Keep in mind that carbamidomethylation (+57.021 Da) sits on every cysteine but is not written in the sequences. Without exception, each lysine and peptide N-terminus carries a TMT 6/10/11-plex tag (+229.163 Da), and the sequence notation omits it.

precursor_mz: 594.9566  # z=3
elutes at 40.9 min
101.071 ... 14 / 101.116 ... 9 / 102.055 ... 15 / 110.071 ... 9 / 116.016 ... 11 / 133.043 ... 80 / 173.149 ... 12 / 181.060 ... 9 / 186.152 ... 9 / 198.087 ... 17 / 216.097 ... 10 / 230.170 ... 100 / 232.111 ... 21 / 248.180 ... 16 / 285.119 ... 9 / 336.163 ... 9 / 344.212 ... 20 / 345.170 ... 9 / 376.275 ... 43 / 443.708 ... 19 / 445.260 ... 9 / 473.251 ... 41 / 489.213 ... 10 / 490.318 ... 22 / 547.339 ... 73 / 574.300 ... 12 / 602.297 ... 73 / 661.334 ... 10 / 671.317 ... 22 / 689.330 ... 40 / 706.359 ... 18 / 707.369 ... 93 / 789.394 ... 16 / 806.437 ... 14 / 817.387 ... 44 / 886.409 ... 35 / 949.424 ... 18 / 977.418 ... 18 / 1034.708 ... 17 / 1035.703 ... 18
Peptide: NEESQCVCGNK
Probability: 99%
Other contenders: n/a
Mods: only the fixed ones | Chemical formula: C65[13C]8H121N19[15N]2O26S2 | Bonds covered: 10 of 10 | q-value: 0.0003 | Protein match: Pregnancy zone protein (LOC506828, F1MJK3) | Protein's organism: Bos taurus | Measured neutral mass: 1781.848 Da | Order not fixed by the main ion series: none
Peak labels:
101.071 ... 14 "immonium Q" / 101.116 ... 9 "n/a" / 102.055 ... 15 "immonium E" / 110.071 ... 9 "n/a" / 116.016 ... 11 "n/a" / 133.043 ... 80 "immonium C(cam)" / 173.149 ... 12 "n/a" / 181.060 ... 9 "n/a" / 186.152 ... 9 "n/a" / 198.087 ... 17 "internal SQ-H2O" / 216.097 ... 10 "internal SQ" / 230.170 ... 100 "tag ion" / 232.111 ... 21 "n/a" / 248.180 ... 16 "n/a" / 285.119 ... 9 "n/a" / 336.163 ... 9 "n/a" / 344.212 ... 20 "b1" / 345.170 ... 9 "n/a" / 376.275 ... 43 "y1" / 443.708 ... 19 "n/a" / 445.260 ... 9 "a2" / 473.251 ... 41 "b2" / 489.213 ... 10 "n/a" / 490.318 ... 22 "y2" / 547.339 ... 73 "y3" / 574.300 ... 12 "a3" / 602.297 ... 73 "b3" / 661.334 ... 10 "a4" / 671.317 ... 22 "b4-H2O" / 689.330 ... 40 "b4" / 706.359 ... 18 "n/a" / 707.369 ... 93 "y4" / 789.394 ... 16 "a5" / 806.437 ... 14 "y5" / 817.387 ... 44 "b5" / 886.409 ... 35 "n/a" / 949.424 ... 18 "a6" / 977.418 ... 18 "b6" / 1034.708 ... 17 "n/a" / 1035.703 ... 18 "n/a"

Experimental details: Taxonomy: Bos taurus. Cleaved with trypsin. Measured on Q Exactive Plus.